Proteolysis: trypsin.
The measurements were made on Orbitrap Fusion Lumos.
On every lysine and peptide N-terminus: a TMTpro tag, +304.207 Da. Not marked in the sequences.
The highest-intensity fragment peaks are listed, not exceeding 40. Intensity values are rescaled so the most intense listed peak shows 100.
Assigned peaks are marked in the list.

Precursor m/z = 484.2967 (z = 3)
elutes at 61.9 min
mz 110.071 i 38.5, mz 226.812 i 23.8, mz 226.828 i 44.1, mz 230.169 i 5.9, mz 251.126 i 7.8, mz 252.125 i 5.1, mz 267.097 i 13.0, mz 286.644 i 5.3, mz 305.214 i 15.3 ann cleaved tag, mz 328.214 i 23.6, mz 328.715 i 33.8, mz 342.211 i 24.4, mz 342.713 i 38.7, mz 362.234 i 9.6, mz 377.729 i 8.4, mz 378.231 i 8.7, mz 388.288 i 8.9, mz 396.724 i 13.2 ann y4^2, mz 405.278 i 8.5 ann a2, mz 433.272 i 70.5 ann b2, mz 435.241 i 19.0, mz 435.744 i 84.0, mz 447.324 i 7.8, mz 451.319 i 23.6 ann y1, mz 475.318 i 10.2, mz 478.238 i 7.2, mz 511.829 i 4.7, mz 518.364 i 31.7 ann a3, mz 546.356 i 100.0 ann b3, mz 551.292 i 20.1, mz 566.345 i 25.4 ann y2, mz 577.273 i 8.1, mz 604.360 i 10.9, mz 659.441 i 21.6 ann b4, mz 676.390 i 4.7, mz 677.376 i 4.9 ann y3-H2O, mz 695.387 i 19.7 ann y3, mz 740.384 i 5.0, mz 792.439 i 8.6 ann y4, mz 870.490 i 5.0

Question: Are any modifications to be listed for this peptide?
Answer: None.

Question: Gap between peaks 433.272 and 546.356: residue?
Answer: Delta = 113.084; match: leucine or isoleucine (L/I) (residue mass 113.084).

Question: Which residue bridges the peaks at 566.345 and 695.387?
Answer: Difference 129.042, in line with glutamate (E) (residue mass 129.043).

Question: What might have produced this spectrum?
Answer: AGLLPEDK
Conf.: 98%
Close rivals: -

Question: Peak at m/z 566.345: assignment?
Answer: The peak at m/z 566.345 is assigned to y2, which represents the last 2 residues (DK), charge 1+.

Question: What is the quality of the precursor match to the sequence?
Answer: The theoretical value, m/z 484.2969, yields a relative error of -0.4 ppm.

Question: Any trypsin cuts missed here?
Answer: The peptide contains none.

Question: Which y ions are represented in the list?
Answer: y1, y2, y3 and y4.